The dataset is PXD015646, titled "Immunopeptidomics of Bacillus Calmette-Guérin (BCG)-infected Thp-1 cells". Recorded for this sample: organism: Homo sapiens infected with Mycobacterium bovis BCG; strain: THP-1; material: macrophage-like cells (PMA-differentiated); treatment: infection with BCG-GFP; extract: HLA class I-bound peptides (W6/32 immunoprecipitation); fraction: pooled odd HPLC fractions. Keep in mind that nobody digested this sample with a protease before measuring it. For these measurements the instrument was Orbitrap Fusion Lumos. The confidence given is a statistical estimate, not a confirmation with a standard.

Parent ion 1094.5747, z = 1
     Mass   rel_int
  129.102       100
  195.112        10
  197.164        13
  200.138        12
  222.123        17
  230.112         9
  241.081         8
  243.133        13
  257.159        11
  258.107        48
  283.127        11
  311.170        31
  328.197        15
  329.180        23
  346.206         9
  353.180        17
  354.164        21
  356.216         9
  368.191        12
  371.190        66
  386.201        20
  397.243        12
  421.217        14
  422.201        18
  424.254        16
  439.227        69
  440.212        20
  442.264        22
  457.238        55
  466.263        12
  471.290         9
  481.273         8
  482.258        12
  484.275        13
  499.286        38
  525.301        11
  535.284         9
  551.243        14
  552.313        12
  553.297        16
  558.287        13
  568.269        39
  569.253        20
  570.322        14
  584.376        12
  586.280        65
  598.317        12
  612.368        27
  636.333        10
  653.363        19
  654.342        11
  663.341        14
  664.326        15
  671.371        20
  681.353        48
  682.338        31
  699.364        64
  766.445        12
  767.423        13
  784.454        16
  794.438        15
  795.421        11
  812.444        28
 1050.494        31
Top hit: EAKQELITY (high, 99%)
Molecular formula: C49H79N11O17
Precursor mass error: +1.7 ppm
Matched intensity: 52%
Bonds covered: 5 of 8
Protein: RNA-binding protein 6 (RBM6, P78332)
Location: 567-575
Measured neutral mass: 1093.567 Da
Order taken from the database: E1-K3, T8-Y9
Peak identities:
283.13 → y2
328.20 → internal-AKQ
329.18 → b3
353.18 → internal-QEL-H2O
356.22 → internal-ELI
368.19 → internal-KQE-H2O
371.19 → internal-QEL
386.20 → internal-KQE
439.23 → b4-H2O
440.21 → b4-NH3
457.24 → b4
484.28 → internal-QELI
499.29 → internal-KQEL
558.29 → a5
568.27 → b5-H2O
569.25 → b5-NH3
586.28 → b5
671.37 → a6
681.35 → b6-H2O
682.34 → b6-NH3
699.36 → b6
784.45 → a7
794.44 → b7-H2O
795.42 → b7-NH3
812.44 → b7